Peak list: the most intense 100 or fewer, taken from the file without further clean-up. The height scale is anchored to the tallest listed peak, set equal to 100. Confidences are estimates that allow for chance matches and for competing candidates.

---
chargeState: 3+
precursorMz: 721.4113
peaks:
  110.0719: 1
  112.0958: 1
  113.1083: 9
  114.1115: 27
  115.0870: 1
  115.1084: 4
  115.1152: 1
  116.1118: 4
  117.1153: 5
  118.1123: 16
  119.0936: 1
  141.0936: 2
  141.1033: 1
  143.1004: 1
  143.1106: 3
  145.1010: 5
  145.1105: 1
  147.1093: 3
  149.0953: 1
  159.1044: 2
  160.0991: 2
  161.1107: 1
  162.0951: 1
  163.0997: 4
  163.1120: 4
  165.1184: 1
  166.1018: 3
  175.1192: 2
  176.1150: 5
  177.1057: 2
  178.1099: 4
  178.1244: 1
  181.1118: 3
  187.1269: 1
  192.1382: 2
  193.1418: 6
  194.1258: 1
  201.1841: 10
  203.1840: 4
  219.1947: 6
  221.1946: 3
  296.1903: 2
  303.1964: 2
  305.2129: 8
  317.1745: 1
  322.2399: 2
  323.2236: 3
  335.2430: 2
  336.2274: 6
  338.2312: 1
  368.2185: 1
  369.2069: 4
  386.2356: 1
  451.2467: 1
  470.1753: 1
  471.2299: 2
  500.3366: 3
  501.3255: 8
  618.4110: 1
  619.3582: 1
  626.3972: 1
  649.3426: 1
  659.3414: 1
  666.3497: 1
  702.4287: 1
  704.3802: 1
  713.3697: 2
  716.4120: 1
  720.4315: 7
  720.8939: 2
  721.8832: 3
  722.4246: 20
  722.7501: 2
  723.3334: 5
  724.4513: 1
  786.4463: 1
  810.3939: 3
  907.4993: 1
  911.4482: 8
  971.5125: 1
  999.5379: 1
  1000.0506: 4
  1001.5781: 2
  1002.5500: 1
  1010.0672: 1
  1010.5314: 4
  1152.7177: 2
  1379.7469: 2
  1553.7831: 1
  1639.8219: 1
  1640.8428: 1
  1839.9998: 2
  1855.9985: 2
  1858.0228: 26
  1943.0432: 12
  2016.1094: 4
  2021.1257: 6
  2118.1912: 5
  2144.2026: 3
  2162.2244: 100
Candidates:
1. TGK[iTRAQ8plex]EK[iTRAQ8plex]VTSGSTTTTR - 0.75
Neutral mass: 2161.212 Da
Ions assigned:
175.1192,y1
666.3497,y6
810.3939,y8
911.4482,y9
1010.5314,y10
786.4463,y12++
296.1903,b3++
1152.7177,b5
626.3972,b6++
2162.2244,p
305.2129,intact tag
113.1083,reporter
114.1115,reporter
115.1084,reporter
115.1152,reporter
116.1118,reporter
117.1153,reporter
118.1123,reporter

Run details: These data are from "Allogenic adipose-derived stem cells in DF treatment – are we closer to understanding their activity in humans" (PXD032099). Biological source: Homo sapiens. Conditions of this sample: material: wound scraping; clinical group: neuropathic diabetic foot ulcer. Digestion protease: trypsin. Spectrometer: Q Exactive. Fragment peaks have been charge-reduced to 1+ wherever their charge could be determined.